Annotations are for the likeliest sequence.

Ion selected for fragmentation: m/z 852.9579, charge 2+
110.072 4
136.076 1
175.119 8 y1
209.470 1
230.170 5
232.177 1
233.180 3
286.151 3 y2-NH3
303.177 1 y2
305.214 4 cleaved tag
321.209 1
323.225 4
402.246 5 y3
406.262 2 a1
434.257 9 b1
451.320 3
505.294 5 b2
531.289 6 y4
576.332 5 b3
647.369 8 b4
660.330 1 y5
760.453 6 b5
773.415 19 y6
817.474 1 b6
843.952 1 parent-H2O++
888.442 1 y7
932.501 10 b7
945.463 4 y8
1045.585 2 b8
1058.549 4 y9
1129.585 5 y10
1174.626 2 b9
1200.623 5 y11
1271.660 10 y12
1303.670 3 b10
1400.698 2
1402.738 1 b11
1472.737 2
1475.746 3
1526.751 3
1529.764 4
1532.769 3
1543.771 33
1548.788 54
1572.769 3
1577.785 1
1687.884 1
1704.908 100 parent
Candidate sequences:
1. [+304.2071]-EAAALGDIEEVQR - 0.99
Molecular formula: C66[13C]7H122N18[15N]2O26; Theoretical neutral mass: 1703.9015 Da; Precursor error: -0.1 ppm; Matched intensity: 63%; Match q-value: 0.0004; Measured neutral mass: 1703.901 Da

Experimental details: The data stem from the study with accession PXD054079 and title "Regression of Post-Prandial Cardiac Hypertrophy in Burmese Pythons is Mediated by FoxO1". This sample is of Python bivittatus origin. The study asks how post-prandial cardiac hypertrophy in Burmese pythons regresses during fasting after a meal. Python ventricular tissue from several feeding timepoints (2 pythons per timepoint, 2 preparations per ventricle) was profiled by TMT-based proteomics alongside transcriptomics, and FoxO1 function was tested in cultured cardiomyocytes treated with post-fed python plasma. The digesting enzyme was trypsin. Mass spectrometer: Q Exactive HF-X. Multiply charged fragments may be listed at their singly charged m/z, since the data were charge-deconvoluted.